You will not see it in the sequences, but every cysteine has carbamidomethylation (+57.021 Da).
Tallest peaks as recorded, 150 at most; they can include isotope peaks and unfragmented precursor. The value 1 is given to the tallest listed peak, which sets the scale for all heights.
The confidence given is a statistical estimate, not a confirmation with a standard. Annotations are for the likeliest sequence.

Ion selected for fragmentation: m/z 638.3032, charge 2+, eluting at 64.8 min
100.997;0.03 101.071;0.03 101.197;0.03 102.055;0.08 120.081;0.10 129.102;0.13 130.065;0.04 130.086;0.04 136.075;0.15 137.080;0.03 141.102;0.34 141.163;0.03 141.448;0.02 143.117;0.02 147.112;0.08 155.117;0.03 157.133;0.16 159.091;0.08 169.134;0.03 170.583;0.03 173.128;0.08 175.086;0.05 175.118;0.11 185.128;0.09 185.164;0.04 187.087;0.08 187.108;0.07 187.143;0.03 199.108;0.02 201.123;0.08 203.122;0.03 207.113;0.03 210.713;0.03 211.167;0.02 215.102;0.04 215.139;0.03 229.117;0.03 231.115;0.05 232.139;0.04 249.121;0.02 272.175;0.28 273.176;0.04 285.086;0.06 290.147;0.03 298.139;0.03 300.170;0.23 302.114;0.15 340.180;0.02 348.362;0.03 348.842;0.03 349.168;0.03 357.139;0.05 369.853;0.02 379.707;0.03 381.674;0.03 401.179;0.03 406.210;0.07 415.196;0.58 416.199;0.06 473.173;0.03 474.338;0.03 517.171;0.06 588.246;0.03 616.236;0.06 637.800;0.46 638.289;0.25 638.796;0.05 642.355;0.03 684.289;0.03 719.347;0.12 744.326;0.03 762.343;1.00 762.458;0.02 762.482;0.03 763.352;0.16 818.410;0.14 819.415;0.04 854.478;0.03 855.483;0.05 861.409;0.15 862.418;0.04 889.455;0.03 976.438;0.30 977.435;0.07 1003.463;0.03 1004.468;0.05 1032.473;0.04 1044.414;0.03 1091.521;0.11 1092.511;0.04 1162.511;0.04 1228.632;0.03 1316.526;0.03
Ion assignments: {"129.102": "y1-H2O", "130.086": "y1-NH3", "147.112": "y1", "159.091": "immonium W", "187.108": "internal DV-CO", "215.102": "internal DV", "272.175": "a2", "273.176": "a2 isotope", "300.170": "b2", "302.114": "internal WD", "357.139": "internal PSGD", "381.674": "y7^2+", "401.179": "internal WDV", "406.210": "y3", "415.196": "b3", "416.199": "b3 isotope", "517.171": "internal PSGDC", "616.236": "internal PSGDCV", "744.326": "y7-H2O", "762.343": "y7", "763.352": "y7 isotope", "861.409": "y8", "862.418": "y8 isotope", "976.438": "y9", "977.435": "y9 isotope", "1162.511": "y10"}
Interpretation: IWDVPSGDCVK 99%
PTMs: only the fixed ones
Elemental formula: C56H86N14O18S
Precursor error: -3.7 ppm
Matched intensity: 49%
Backbone bonds with an ion: 6 of 10
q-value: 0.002
From protein: WDR5-like beta-propeller domain-containing protein (AXG93_4031s1510, A0A176WCZ5)
Position in protein: 102-112
Protein's organism: Marchantia polymorpha

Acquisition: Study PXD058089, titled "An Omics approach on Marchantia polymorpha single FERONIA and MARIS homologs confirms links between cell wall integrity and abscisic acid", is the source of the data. The analysed material came from Marchantia polymorpha. The peptides result from digestion with trypsin. Which instrument and fragmentation? Q Exactive Plus and HCD.